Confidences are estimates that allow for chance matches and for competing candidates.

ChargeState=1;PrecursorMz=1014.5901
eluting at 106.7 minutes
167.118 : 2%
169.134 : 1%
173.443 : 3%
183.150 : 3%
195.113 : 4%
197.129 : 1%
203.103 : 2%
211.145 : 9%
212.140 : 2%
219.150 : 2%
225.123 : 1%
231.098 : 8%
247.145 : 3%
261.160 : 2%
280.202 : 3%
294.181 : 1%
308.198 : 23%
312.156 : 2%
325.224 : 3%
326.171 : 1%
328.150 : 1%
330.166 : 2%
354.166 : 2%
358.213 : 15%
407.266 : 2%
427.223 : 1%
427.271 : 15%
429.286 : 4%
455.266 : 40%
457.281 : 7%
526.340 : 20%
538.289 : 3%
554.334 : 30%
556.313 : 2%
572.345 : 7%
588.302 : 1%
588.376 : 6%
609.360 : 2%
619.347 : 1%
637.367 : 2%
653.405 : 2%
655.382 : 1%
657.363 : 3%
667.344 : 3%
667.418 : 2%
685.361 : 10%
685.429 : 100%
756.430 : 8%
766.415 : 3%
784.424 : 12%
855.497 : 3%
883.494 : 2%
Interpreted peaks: y6 at 685.429 | internal PPLF at 455.266 | internal PPLFV at 554.334 | internal PPL at 308.198 | internal PLF at 358.213 | b7 at 784.424 | a7 at 756.430 | b2 at 231.098 | internal PLFV at 457.281 | y5 at 588.376 | b7-H2O at 766.415 | a8 at 855.497 | internal VPPL at 407.266 | b8 at 883.494 | b3 at 330.166 | a2 at 203.103 | b4 at 427.223 | internal EVP at 326.171 | b6-H2O at 619.347 | internal VPP at 294.181
Potential peptides:
#1 TEVPPLFVI	99%
Error: +3.0 ppm
Intensity explained: 69%
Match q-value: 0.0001
Observed mass: 1013.583 Da
Residues whose order the peaks leave open: T1-E2, P5-F7

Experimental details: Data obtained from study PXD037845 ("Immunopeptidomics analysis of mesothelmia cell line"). The sample was prepared from Homo sapiens. No protease digestion was performed before the peptides were measured. Instrument for these spectra: Orbitrap Fusion.